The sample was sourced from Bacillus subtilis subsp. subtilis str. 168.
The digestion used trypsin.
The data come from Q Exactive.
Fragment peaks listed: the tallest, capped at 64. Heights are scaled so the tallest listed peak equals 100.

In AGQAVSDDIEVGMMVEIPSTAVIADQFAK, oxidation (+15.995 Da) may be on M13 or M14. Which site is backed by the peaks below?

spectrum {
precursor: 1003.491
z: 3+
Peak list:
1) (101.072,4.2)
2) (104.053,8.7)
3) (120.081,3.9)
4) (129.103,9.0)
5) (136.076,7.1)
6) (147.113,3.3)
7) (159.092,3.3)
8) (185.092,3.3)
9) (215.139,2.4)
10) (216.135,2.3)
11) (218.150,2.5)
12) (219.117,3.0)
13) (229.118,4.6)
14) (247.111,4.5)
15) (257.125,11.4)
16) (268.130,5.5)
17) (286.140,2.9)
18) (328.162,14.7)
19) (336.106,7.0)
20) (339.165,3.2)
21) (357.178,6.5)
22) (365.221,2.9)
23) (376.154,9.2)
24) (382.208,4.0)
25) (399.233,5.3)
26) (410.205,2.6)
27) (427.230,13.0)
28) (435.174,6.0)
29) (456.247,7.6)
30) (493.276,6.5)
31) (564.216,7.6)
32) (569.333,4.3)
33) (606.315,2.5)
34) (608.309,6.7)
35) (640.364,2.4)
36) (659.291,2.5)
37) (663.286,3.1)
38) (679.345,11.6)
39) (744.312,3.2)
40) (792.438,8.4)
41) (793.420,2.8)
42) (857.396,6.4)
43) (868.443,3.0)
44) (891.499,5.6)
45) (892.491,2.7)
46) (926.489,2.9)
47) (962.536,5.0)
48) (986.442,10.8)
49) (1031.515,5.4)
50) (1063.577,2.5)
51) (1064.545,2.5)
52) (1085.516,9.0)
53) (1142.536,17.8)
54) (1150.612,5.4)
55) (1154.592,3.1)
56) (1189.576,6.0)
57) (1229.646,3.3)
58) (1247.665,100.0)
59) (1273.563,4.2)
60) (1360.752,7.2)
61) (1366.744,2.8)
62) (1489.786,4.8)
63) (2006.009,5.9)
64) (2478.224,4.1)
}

The answer is M14, corresponding to AGQAVSDDIEVGMM(+15.99)VEIPSTAVIADQFAK. With the modification on M14 there is a fit to y16++ at 868.443 and b13 at 1273.563; with it on M13 there is not.

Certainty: 95%
Close rivals: AGQAVSDDIEVGM(+15.99)MVEIPSTAVIADQFAK - 5%
Peak identities for the leading candidate: 1247.67 = y12; 1142.54 = b12; 328.16 = b4; 427.23 = b5; 679.35 = y6; 257.13 = b3; 986.44 = b10; 376.15 = int. M(+15.99)VE; 129.10 = y1-H2O; 1085.52 = b11; 104.05 = imm M; 792.44 = y7; 456.25 = int. PSTAV; 1360.75 = y13; 336.11 = int. GMM(+15.99); 608.31 = y5; 357.18 = int. PSTA; 493.28 = y4; 857.40 = b9; 435.17 = int. VGMM(+15.99); 2006.01 = y19-NH3; 891.50 = y8; 268.13 = int. EVG-H2O; 1150.61 = y11; 399.23 = a5; 962.54 = y9; 1489.79 = y14; 229.12 = int. DI; 247.11 = int. M(+15.99)V; 569.33 = int. PSTAVI; 1273.56 = b13; 101.07 = a2; 2478.22 = y23-NH3; 120.08 = imm F; 1229.65 = y12-H2O; 147.11 = y1; 185.09 = int. PS; 744.31 = b8; 219.12 = int. M(+15.99)V-CO; 868.44 = y16++; 286.14 = int. EVG; 365.22 = y3; 410.21 = b5-NH3; 218.15 = y2; 1063.58 = y10